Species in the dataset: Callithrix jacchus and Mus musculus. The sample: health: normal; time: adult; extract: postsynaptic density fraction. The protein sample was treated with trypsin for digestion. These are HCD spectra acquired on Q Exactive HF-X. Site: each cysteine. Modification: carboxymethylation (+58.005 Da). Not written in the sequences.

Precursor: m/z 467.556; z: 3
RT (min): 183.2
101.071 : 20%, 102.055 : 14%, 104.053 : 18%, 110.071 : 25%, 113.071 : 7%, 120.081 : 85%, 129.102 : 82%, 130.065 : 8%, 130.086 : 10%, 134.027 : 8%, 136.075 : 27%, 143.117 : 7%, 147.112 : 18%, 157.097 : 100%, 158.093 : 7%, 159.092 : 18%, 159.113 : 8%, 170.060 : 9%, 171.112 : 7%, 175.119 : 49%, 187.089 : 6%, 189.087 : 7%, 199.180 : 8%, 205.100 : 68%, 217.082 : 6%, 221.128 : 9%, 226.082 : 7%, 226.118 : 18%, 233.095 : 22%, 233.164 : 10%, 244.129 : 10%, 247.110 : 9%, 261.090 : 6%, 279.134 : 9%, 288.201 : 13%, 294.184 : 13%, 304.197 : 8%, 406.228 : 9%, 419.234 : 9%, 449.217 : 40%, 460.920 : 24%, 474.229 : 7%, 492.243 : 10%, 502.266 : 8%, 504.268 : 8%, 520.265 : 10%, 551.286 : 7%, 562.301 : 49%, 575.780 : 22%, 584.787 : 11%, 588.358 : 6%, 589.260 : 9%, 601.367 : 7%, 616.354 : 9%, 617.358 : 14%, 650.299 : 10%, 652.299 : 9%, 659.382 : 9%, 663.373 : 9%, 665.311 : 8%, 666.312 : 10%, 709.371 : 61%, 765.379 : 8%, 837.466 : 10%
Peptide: TMESDKFICIR, probability 99%
Chemical formula: C59H97N15O20S2; Explained intensity: 46%; Backbone bonds with an ion: 9 of 10; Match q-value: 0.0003; Cleavage: one end was not made by the enzyme
Fragment ions: {"immonium F": 120.081, "a2": 205.100, "y5": 709.371, "y1": 175.119, "y4": 562.301, "y3": 449.217, "b2": 233.095, "y9-H2O^2": 575.780, "immonium M": 104.053, "immonium E": 102.055, "y2": 288.201, "y9^2": 584.787, "int DK": 244.129, "y10^2": 650.299, "y8^2": 520.265, "y6": 837.466, "y6^2": 419.234, "y1-NH3": 158.093, "int ES-CO": 189.087, "int ES": 217.082, "int ME": 261.090}